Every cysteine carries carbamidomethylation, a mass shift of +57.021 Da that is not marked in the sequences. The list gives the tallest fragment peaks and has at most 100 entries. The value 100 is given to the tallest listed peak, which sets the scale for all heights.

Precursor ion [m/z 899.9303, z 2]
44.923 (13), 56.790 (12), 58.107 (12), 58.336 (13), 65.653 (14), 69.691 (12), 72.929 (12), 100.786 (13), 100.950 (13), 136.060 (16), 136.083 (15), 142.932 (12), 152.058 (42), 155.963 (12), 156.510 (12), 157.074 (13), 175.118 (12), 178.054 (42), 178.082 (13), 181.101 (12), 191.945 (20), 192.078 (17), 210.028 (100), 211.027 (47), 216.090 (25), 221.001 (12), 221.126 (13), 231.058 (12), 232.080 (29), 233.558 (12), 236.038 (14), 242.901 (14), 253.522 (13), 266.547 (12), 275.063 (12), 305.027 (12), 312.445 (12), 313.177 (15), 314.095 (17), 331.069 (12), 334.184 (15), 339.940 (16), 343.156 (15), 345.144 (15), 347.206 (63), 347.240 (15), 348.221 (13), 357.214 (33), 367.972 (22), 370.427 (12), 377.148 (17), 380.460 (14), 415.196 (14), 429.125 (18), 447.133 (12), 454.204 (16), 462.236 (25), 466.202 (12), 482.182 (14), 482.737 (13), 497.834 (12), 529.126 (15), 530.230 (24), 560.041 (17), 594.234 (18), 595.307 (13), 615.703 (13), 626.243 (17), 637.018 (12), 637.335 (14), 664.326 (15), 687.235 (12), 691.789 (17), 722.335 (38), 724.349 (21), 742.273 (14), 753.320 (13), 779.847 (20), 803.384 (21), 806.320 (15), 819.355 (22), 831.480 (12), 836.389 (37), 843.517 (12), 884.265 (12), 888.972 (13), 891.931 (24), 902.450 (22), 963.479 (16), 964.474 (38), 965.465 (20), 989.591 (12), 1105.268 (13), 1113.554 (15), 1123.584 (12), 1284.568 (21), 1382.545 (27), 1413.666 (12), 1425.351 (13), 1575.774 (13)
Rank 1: KLDDSEFKNPYDTAR (prob. 99%)
Modified residues: none | Chemical formula: C78H119N21O28 | Mass error: -4.1 ppm | Observed mass: 1797.846 Da | Residues the ladder does not order: K1-D3, S5-F7, P10-Y11, T13-A14
Explained peaks: 175.118 = y1, 347.206 = y3, 357.214 = b3, 462.236 = y4, 482.737 = y8++, 664.326 = y11++, 722.335 = y6, 819.355 = y7-NH3, 836.389 = y7, 963.479 = b8, 964.474 = y8

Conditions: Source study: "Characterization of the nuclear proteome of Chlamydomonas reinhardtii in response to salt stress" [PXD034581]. The biological source of the sample is Chlamydomonas reinhardtii. The study examines how the green alga Chlamydomonas reinhardtii adapts to moderate salt stress, which raises neutral lipid content without slowing growth. Exponential-phase cultures were given 0.1 M NaCl or plain TAP medium for 24 hours, and the nuclear proteome was compared in three biological replicates per condition. Peptides were produced with trypsin as the protease. Mass spectrometer: maXis.